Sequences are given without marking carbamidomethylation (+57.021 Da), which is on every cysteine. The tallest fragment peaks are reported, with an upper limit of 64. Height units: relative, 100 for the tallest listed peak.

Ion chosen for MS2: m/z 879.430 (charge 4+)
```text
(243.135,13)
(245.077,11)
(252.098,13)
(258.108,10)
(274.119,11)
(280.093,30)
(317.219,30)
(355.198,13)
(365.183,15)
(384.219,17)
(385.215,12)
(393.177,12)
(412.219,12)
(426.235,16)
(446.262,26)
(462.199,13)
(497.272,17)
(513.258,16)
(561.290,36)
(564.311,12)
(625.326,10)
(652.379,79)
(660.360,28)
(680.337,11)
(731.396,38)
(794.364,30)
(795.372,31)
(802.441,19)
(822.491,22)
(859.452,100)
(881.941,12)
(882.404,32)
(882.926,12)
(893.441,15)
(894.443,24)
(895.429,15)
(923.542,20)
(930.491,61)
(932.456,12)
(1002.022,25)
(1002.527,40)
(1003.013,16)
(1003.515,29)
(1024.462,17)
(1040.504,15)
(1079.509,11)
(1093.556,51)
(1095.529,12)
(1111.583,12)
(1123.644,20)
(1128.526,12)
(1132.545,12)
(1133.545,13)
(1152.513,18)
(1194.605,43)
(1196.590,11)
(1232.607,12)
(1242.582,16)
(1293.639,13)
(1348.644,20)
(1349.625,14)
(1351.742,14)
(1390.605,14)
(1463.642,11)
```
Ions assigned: y3 at 317.219, y4 at 446.262, y5 at 561.290, y6 at 660.360, y7 at 731.396, y8 at 802.441, y9 at 859.452, y10 at 930.491, y11 at 1093.556, y12 at 1194.605, y19 2+ at 1002.022, y24-NH3 2+ at 1293.639, b8-H2O at 894.443, b8-NH3 at 895.429, b24-NH3 2+ at 1348.644, int(SGPL) at 355.198, int(TYAG) at 393.177, y19 2+ isotope at 1002.527
Interpretation: (+43.01)-WSGPLSLQEVDEQPQHPLHVTYAGAAVDELGK
Confidence: 90%
Modified residues: carbamylation on the N-terminus | Calculated monoisotopic mass: 3513.7165 Da | Bonds covered: 11 of 31 | Protein: Phosphatidylethanolamine-binding protein 1 (PEBP1, P30086) | Position in protein: 8-39 | Organism: Homo sapiens | Measured neutral mass: 3513.691 Da

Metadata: The biological source of the sample is Homo sapiens. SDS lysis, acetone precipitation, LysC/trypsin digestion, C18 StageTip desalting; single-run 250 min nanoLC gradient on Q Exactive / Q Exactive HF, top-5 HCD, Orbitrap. Conditions of this sample: material: cell line; strain: JHOS4. Cleaved with trypsin. Ions fragmented via HCD.